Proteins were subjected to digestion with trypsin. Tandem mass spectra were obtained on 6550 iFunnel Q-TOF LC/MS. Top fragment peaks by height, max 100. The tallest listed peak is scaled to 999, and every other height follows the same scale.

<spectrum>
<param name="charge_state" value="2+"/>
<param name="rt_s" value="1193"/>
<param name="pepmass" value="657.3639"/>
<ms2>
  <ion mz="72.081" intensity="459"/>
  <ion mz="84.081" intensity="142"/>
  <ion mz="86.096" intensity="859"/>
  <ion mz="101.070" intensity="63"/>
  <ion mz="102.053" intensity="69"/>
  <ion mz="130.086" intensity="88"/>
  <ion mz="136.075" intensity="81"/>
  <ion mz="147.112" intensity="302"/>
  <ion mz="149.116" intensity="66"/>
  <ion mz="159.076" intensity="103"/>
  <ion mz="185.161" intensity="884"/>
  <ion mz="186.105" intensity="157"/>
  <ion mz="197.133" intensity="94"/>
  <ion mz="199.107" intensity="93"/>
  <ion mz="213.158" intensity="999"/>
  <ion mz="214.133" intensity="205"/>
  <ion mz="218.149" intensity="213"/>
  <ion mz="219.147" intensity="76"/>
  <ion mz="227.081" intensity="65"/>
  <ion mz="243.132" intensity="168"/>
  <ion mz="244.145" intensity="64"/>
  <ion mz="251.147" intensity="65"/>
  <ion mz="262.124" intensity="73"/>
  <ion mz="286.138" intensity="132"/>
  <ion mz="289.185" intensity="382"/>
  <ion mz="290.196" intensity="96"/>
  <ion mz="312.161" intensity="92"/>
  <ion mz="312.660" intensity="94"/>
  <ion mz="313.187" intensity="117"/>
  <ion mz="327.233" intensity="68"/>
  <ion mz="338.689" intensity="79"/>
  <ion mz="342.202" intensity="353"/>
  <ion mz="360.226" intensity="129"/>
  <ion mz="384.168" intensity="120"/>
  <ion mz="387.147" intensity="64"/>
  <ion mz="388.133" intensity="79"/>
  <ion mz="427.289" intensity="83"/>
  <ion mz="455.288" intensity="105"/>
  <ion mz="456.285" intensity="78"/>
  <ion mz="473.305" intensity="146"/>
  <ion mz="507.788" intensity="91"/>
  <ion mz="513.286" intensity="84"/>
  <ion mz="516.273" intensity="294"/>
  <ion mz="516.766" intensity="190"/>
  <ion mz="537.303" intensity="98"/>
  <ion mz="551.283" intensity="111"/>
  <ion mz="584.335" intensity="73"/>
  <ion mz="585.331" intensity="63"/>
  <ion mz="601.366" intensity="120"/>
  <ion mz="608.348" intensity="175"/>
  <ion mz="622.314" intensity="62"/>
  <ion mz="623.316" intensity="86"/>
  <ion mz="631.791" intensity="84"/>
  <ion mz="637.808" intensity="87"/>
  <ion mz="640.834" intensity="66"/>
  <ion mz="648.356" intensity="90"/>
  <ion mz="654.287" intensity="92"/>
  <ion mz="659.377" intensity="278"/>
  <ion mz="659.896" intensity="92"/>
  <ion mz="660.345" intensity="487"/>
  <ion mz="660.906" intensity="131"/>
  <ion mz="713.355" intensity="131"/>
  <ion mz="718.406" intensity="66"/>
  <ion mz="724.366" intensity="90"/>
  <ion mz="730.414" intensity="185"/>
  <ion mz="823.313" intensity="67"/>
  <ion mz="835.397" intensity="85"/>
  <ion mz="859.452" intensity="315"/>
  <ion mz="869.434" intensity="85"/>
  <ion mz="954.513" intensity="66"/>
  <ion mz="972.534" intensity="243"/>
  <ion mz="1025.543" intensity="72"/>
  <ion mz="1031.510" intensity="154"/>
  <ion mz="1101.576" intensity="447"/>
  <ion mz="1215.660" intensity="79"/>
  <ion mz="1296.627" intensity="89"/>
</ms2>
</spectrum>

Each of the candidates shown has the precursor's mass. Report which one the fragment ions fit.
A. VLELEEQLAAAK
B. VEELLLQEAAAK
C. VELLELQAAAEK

Option A: VLELEEQLAAAK.

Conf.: 99%
Labelled peaks:
imm. V	72.081
imm. K-NH3	84.081
imm. L/I	86.096
imm. Q	101.070
imm. E	102.053
y1-NH3	130.086
y1	147.112
a2	185.161
b2	213.158
y2	218.149
int. LE	243.132
y3	289.185
int. QLA	313.187
b3	342.202
y4	360.226
a4	427.289
b4	455.288
y5-NH3	456.285
y5	473.305
y10^2	551.283
b5	584.335
y6	601.366
parent-H2O^2	648.356
y7	730.414
y8	859.452
b8	954.513
y9	972.534
b9	1025.543
y10	1101.576